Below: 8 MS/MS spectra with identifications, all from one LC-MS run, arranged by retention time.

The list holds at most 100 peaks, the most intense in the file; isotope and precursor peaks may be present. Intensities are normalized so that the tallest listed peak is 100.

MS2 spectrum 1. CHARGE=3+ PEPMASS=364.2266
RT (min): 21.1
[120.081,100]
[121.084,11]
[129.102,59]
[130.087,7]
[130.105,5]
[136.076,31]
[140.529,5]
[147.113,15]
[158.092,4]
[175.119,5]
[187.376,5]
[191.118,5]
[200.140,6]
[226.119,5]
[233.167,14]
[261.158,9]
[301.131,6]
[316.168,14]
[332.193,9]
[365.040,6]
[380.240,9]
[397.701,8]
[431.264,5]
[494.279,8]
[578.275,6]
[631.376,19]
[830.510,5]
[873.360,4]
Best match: FIAKSLVANK - 99%
Assigned peaks: 120.081 (F immonium); 121.084 (F immonium isotope); 129.102 (y1-H2O); 130.087 (y1-NH3); 130.105 (y1-H2O isotope); 147.113 (y1); 200.140 (internal AK); 233.167 (a2); 261.158 (b2); 332.193 (b3); 380.240 (b7++); 431.264 (y4); 631.376 (y6); 830.510 (b8)

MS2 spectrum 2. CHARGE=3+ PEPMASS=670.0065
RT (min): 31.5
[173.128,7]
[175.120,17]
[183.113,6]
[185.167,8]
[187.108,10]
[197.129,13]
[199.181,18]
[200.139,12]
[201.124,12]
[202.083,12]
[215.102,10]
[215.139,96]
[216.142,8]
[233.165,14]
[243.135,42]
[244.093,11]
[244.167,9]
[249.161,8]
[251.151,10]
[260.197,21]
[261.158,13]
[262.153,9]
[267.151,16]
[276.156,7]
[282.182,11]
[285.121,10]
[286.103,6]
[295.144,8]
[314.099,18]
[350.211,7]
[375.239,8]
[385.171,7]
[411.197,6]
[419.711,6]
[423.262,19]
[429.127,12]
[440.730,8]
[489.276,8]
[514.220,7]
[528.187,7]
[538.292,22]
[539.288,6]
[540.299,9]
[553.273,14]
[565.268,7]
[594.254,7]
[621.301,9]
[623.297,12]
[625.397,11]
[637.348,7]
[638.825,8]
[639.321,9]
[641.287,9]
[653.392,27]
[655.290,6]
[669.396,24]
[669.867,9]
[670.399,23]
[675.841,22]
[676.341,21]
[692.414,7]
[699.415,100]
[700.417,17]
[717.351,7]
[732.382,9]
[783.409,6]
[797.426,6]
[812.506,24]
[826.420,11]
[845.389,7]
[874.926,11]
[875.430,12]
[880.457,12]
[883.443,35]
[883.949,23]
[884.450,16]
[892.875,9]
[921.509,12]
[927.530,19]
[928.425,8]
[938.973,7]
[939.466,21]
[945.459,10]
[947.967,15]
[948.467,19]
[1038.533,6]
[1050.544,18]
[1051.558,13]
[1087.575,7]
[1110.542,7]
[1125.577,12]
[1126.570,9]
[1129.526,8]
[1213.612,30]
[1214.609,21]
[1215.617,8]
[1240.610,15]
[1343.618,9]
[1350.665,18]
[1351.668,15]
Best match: LENSTLHYEGNLVDYIK - 99%
Assigned peaks: 215.139 (a2); 216.142 (a2 isotope); 243.135 (b2); 260.197 (y2); 423.262 (y3); 538.292 (y4); 637.348 (y5); 675.841 (y11++); 676.341 (y11++ isotope); 732.382 (y12++); 826.420 (y14++); 883.443 (y15++); 883.949 (y15++ isotope); 884.450 (y15++ 2nd isotope); 921.509 (y8); 938.973 (y16-H2O++); 947.967 (y16++); 948.467 (y16++ isotope); 1050.544 (y9); 1213.612 (y10); 1214.609 (y10 isotope); 1215.617 (y10 2nd isotope); 1350.665 (y11); 1351.668 (y11 isotope)

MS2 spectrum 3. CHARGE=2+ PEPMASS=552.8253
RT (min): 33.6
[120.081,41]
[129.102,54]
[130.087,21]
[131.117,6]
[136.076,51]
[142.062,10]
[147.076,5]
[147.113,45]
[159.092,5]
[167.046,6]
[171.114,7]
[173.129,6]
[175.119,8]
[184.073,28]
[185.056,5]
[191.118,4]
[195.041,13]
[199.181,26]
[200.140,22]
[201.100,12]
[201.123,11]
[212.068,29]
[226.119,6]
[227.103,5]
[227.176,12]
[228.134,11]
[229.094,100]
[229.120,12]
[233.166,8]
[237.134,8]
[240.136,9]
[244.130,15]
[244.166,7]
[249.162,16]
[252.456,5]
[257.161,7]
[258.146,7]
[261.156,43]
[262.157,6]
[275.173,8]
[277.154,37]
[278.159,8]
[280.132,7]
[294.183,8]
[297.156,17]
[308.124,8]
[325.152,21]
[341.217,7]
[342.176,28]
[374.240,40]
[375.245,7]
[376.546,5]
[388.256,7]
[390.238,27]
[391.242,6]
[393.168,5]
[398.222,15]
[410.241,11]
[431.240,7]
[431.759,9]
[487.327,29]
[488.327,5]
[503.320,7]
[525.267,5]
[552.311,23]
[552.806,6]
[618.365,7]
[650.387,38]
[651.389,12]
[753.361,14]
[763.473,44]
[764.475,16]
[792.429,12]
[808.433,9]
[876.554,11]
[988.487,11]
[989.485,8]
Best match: NNILYILNK - 99%
Assigned peaks: 129.102 (y1-H2O); 130.087 (y1-NH3); 136.076 (Y immonium); 147.113 (y1); 199.181 (internal IL-CO); 200.140 (internal NI-CO); 201.100 (a2); 212.068 (b2-NH3); 227.176 (internal IL); 228.134 (internal NI); 229.094 (b2); 244.130 (y2-NH3); 244.166 (y4++); 249.162 (internal LY-CO); 261.156 (y2); 262.157 (y2 isotope); 277.154 (internal LY); 278.159 (internal LY isotope); 325.152 (b3-NH3); 341.217 (internal NIL); 342.176 (b3); 374.240 (y3); 375.245 (y3 isotope); 390.238 (internal ILY); 391.242 (internal ILY isotope); 487.327 (y4); 488.327 (y4 isotope); 503.320 (internal ILYI); 650.387 (y5); 651.389 (y5 isotope); 763.473 (y6); 764.475 (y6 isotope); 876.554 (y7)
Looks chimeric with: LFHPEEISSMVLQK (3+, m/z 553.29): 275.173 (y2); 388.256 (y3); 398.222 (b3); 618.365 (y5); 753.361 (b6); 792.429 (y7)

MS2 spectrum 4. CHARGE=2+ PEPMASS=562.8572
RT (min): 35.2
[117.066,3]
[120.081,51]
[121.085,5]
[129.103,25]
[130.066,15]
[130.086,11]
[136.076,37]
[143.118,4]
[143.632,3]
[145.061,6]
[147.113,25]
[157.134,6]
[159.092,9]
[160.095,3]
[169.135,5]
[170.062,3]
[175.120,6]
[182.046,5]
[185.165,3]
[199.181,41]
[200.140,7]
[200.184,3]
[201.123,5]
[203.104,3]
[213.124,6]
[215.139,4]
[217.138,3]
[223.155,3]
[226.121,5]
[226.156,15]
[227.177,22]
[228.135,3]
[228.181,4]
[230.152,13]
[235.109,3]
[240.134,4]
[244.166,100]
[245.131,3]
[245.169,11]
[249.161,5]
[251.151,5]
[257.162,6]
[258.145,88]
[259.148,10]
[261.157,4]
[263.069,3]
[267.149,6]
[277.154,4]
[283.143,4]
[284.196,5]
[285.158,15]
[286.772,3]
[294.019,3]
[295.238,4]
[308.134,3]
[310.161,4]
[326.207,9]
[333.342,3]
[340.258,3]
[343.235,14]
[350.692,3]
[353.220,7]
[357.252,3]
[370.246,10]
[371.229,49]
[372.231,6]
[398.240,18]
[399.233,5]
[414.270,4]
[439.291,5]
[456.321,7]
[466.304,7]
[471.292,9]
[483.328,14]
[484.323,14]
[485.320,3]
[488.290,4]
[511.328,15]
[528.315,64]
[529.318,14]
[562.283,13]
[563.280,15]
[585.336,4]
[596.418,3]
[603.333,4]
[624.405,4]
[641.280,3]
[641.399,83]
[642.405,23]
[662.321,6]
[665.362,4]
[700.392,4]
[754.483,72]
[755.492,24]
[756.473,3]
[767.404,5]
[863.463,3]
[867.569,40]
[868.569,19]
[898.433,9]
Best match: SGIIILGGGLPK - 99%
Assigned peaks: 117.066 (a2); 129.103 (y1-H2O); 130.086 (y1-NH3); 145.061 (b2); 147.113 (y1); 199.181 (internal II-CO); 200.184 (internal II-CO isotope); 226.156 (y2-H2O); 227.177 (internal II); 228.135 (internal LGG); 228.181 (internal II isotope); 230.152 (a3); 240.134 (b3-H2O); 244.166 (y2); 245.169 (y2 isotope); 258.145 (b3); 259.148 (b3 isotope); 284.196 (internal GII); 285.158 (internal LGGG); 340.258 (internal III); 343.235 (a4); 353.220 (b4-H2O); 357.252 (y3); 371.229 (b4); 372.231 (b4 isotope); 414.270 (y4); 466.304 (b5-H2O); 471.292 (y5); 528.315 (y6); 529.318 (y6 isotope); 641.399 (y7); 642.405 (y7 isotope); 754.483 (y8); 755.492 (y8 isotope); 867.569 (y9); 868.569 (y9 isotope)

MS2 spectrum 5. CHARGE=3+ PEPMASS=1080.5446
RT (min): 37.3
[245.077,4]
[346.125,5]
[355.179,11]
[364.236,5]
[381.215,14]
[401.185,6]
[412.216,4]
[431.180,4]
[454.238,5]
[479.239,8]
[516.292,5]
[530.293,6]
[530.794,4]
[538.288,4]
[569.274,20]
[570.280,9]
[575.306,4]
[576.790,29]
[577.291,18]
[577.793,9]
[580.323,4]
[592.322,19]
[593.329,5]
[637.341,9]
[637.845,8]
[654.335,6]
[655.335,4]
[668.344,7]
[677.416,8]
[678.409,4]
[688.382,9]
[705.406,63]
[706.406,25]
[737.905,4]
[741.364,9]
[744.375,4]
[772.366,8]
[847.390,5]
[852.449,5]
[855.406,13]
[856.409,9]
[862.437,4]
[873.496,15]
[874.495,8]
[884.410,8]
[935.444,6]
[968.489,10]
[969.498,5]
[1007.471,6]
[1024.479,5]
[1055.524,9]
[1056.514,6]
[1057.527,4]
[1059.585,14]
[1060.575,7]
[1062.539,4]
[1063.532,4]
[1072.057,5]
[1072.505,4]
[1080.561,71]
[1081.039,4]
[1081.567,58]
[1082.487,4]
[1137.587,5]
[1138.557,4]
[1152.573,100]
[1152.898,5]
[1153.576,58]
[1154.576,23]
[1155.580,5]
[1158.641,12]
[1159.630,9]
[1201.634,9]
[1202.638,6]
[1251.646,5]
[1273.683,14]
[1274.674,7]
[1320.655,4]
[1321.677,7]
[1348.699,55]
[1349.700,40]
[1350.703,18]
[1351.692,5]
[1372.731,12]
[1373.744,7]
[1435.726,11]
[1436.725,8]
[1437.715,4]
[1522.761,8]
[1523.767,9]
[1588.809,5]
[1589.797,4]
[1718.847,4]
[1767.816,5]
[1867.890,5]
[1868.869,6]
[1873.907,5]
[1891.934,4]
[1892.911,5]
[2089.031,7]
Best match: ILHNNIPAWVDVTDESSPVPSLNSC(+57.02)IYAK - 99%
Assigned peaks: 245.077 (internal DE); 346.125 (internal TDE); 355.179 (internal PAW); 364.236 (b3); 381.215 (y3); 401.185 (internal WVD); 431.180 (internal DVTD); 479.239 (internal LHNN); 530.293 (b9++); 530.794 (b9++ isotope); 569.274 (internal PAWVD); 570.280 (internal PAWVD isotope); 576.790 (y10++); 577.291 (y10++ isotope); 577.793 (y10++ 2nd isotope); 592.322 (b5); 593.329 (b5 isotope); 637.341 (b11++); 637.845 (b11++ isotope); 654.335 (y5); 655.335 (y5 isotope); 668.344 (internal PAWVDV); 677.416 (a6); 688.382 (b6-NH3); 705.406 (b6); 706.406 (b6 isotope); 741.364 (y6); 855.406 (y7); 856.409 (y7 isotope); 873.496 (b8); 874.495 (b8 isotope); 968.489 (y8); 969.498 (y8 isotope); 1055.524 (y9); 1059.585 (b9); 1152.573 (y10); 1153.576 (y10 isotope); 1154.576 (y10 2nd isotope); 1155.580 (y10 3rd isotope); 1158.641 (b10); 1251.646 (y11); 1273.683 (b11); 1348.699 (y12); 1349.700 (y12 isotope); 1350.703 (y12 2nd isotope); 1372.731 (b12); 1373.744 (b12 isotope); 1435.726 (y13); 1436.725 (y13 isotope); 1522.761 (y14); 1523.767 (y14 isotope); 1588.809 (b14); 1867.890 (y17); 1873.907 (b17-H2O); 1891.934 (b17)

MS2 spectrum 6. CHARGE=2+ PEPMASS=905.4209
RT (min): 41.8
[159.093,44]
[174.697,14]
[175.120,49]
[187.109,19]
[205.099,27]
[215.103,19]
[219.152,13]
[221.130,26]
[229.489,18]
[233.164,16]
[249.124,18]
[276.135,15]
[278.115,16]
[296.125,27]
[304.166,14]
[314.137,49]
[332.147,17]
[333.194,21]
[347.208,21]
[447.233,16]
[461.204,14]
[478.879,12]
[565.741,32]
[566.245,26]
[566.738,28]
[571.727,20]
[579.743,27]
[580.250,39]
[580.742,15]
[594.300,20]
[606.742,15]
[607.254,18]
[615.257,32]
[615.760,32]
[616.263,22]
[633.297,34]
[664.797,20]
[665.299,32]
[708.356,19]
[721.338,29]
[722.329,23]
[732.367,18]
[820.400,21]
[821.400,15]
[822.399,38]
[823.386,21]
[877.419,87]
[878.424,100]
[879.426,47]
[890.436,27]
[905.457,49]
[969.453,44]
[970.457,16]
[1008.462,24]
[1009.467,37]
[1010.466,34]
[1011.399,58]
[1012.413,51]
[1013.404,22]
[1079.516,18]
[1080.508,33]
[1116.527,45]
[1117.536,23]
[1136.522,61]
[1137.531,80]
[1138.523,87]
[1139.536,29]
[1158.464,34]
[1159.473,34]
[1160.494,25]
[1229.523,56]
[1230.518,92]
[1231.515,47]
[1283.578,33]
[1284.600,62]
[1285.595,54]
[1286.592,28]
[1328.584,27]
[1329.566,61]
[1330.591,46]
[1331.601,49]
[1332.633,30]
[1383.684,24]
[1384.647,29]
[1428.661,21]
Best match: ETTFSQFFNNFNWK - 99%
Assigned peaks: 159.093 (W immonium); 314.137 (b3-H2O); 332.147 (b3); 333.194 (y2); 447.233 (y3); 461.204 (b4-H2O); 594.300 (y4); 708.356 (y5); 822.399 (y6); 969.453 (y7); 970.457 (y7 isotope); 1116.527 (y8); 1117.536 (y8 isotope); 1331.601 (y10)
Looks chimeric with: DVLDHSDDNFAVVFGAMGVNMETAR (3+, m/z 904.08): 175.120 (y1); 215.103 (b2); 820.400 (y7); 877.419 (y8); 1008.462 (y9); 1011.399 (b9); 1136.522 (y11); 1158.464 (b10); 1328.584 (b12)

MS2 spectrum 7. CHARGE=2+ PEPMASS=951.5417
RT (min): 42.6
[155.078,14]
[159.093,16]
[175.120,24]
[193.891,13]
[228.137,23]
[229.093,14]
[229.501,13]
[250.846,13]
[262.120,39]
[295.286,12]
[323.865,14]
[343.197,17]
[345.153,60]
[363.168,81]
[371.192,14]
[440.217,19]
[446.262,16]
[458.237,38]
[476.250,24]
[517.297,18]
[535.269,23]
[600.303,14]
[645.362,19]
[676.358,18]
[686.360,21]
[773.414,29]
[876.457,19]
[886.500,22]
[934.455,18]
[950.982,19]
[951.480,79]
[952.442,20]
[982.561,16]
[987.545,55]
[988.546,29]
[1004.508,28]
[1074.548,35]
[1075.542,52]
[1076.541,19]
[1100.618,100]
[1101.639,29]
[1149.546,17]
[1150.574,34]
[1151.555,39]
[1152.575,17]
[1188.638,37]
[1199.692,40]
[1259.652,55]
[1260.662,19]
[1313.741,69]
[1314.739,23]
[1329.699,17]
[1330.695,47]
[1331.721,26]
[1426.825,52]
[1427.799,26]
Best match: FNTILNVITIQQAALDK - 99%
Assigned peaks: 262.120 (b2); 343.197 (internal TIQ); 345.153 (b3-H2O); 363.168 (b3); 371.192 (internal AALD); 446.262 (y4); 458.237 (b4-H2O); 476.250 (b4); 517.297 (y5); 645.362 (y6); 773.414 (y7); 886.500 (y8); 987.545 (y9); 988.546 (y9 isotope); 1100.618 (y10); 1199.692 (y11); 1313.741 (y12); 1314.739 (y12 isotope); 1426.825 (y13)

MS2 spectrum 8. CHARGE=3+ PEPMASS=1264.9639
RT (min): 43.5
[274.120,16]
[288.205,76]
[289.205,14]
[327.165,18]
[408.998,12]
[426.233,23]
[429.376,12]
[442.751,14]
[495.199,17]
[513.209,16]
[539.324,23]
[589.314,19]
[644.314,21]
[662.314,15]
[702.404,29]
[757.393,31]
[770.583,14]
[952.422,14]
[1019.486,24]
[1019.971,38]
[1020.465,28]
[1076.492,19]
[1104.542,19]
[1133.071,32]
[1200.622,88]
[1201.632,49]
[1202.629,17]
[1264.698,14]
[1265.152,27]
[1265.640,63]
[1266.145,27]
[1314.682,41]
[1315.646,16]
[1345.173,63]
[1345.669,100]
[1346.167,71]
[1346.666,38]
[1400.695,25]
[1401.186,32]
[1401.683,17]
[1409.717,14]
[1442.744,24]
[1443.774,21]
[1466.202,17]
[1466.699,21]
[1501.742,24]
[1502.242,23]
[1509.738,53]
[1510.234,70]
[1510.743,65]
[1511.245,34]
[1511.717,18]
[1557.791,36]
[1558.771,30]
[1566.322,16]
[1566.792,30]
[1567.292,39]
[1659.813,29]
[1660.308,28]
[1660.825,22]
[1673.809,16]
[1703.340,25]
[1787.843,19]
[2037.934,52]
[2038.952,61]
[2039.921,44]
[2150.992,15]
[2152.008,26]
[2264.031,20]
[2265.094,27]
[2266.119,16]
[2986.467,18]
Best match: TSSLSWLSNQPTQVLISYDDDKNPC(+57.02)LQLWDLR - 90%
Assigned peaks: 274.120 (internal SW); 288.205 (y2); 327.165 (internal QPT); 426.233 (internal PTQV); 539.324 (internal PTQVL); 589.314 (y4); 644.314 (b6-H2O); 662.314 (b6); 702.404 (y5); 757.393 (b7-H2O); 1019.486 (y16++); 1104.542 (b10); 1200.622 (y9); 1201.632 (y9 isotope); 1202.629 (y9 2nd isotope); 1314.682 (y10); 1345.173 (y22++); 1345.669 (y22++ isotope); 1346.167 (y22++ 2nd isotope); 1346.666 (y22++ 3rd isotope); 1400.695 (y23-NH3++); 1401.186 (y23-NH3++ isotope); 1401.683 (y23-NH3++ 2nd isotope); 1442.744 (y11); 1466.202 (y24++); 1466.699 (y24++ isotope); 1509.738 (y25++); 1510.234 (y25++ isotope); 1510.743 (y25++ 2nd isotope); 1511.245 (y25++ 3rd isotope); 1557.791 (y12); 1787.843 (y14); 2037.934 (y16); 2038.952 (y16 isotope); 2150.992 (y17); 2152.008 (y17 isotope)

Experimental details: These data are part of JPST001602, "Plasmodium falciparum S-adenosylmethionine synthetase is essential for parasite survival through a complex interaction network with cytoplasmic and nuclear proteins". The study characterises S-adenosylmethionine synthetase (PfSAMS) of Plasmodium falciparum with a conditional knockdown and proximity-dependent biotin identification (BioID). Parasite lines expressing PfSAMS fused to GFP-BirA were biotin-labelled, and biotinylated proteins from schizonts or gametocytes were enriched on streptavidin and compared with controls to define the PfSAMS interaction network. Conditions of this sample: organism: Plasmodium falciparum; strain: NF54; extract: streptavidin pull-down of biotinylated proteins; method: nanoLC-MS/MS Orbitrap Exploris 480 DDA positive mode. Enzyme: trypsin. Frag. method: HCD.